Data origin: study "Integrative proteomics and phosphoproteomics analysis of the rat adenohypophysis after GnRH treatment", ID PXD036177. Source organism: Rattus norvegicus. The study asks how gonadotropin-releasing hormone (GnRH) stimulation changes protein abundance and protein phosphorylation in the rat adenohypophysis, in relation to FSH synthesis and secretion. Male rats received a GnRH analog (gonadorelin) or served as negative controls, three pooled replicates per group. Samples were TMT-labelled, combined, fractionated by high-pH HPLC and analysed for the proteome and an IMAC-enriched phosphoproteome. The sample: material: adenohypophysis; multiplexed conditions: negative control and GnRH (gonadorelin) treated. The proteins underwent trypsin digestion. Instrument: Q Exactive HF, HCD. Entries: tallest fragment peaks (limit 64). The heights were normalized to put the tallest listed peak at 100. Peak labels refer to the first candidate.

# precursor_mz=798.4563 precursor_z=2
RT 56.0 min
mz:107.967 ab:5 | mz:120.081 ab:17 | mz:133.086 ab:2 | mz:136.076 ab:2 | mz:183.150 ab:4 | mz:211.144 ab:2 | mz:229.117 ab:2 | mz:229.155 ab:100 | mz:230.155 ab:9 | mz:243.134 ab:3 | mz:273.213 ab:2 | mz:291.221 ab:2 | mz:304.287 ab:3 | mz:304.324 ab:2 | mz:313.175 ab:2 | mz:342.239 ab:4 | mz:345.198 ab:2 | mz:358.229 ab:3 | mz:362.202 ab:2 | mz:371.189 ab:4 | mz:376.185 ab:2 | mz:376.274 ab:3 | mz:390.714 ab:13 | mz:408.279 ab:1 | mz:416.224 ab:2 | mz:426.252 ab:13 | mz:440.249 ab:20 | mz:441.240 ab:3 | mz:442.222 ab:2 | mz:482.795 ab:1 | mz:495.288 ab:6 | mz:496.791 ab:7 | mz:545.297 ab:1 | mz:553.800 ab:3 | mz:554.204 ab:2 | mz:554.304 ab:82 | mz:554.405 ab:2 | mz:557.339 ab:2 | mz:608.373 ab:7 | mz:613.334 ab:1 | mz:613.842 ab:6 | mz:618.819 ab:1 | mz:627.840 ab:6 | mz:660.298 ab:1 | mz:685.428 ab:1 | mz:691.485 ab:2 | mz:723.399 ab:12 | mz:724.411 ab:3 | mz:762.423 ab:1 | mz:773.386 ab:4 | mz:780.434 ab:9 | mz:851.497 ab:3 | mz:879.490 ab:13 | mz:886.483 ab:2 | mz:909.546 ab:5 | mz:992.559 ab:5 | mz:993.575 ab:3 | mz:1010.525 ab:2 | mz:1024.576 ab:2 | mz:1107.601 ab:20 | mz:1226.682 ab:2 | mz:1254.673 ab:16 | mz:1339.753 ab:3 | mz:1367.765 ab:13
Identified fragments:
m/z 229.16: y2
m/z 342.24: y3
m/z 358.23: b1
m/z 495.29: b2
m/z 608.37: b3
m/z 723.40: b4
m/z 879.49: b6
m/z 440.25: b6++
m/z 496.79: b7++
m/z 1107.60: b8
m/z 554.30: b8++
m/z 1254.67: b9
m/z 627.84: b9++
m/z 1367.77: b10
m/z 211.14: y2-H2O
m/z 545.30: b8-H2O++
m/z 851.50: a6
m/z 1226.68: a9
m/z 1339.75: a10
m/z 229.12: internal LD
m/z 376.19: internal LDF
m/z 120.08: immonium F
Top candidate: [TMT6plex]-QHLDGVLDFLPL, 99%
Mods: a TMT 6/10/11-plex tag on the N-terminus
Formula: C72[13C]4H119N16[15N]O20
Calculated mass: 1594.8922 Da
Precursor mass error: +3.7 ppm
Intensity explained: 71%
Observed mass: 1594.898 Da